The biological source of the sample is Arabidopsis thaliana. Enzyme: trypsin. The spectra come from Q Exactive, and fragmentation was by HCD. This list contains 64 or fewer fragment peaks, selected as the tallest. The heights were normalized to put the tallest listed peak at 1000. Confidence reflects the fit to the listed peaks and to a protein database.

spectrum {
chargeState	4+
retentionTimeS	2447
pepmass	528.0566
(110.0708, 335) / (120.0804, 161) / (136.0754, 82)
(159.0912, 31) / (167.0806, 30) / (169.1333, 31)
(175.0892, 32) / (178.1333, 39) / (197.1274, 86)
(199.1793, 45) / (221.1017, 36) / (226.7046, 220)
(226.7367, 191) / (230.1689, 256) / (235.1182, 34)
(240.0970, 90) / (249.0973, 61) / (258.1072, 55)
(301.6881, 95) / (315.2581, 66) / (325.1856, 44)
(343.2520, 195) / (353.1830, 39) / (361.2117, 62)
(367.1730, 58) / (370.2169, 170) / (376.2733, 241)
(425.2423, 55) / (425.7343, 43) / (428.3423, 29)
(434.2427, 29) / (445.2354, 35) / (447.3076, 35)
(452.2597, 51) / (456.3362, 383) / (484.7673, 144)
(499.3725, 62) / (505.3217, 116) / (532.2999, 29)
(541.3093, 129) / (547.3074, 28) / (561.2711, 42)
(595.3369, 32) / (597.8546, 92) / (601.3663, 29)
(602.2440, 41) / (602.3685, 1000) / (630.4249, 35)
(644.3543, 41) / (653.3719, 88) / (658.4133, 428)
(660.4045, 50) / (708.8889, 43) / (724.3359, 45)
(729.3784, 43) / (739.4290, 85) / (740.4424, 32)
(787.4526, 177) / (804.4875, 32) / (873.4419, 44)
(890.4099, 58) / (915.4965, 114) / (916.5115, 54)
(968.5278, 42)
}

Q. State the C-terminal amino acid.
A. Lysine, symbol K.

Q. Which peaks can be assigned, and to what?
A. {"376.2733": "y1", "505.3217": "y2", "602.3685": "y3", "301.6881": "y3++", "739.4290": "y4", "370.2169": "y4++", "434.2427": "y5++", "968.5278": "y6", "484.7673": "y6++", "541.3093": "y7++", "361.2117": "y7+++", "597.8546": "y8++", "343.2520": "b1", "456.3362": "b2", "658.4133": "b4", "787.4526": "b5", "915.4965": "b6", "425.2423": "y5-H2O++", "425.7343": "y5-NH3++", "532.2999": "y7-H2O++", "653.3719": "y9-NH3++", "315.2581": "a1", "428.3423": "a2", "499.3725": "a3", "630.4249": "a4", "235.1182": "internal-HP", "240.0970": "internal-EQ-H2O", "258.1072": "internal-EQ", "367.1730": "internal-TQH", "110.0708": "Imm-H", "230.1689": "tag ion", "740.4424": "y4 M+1", "916.5115": "b6 M+1"}

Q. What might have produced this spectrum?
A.
1. (+229.16)-LLAMEQLLTQHPEK(+229.16)	confident

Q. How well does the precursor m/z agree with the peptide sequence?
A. The computed m/z is 528.0590; the error is therefore -4.6 ppm.

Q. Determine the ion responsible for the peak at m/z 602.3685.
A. The ion at m/z 602.3685 is y3, corresponding to the last 3 residues (PEK), charge 1+.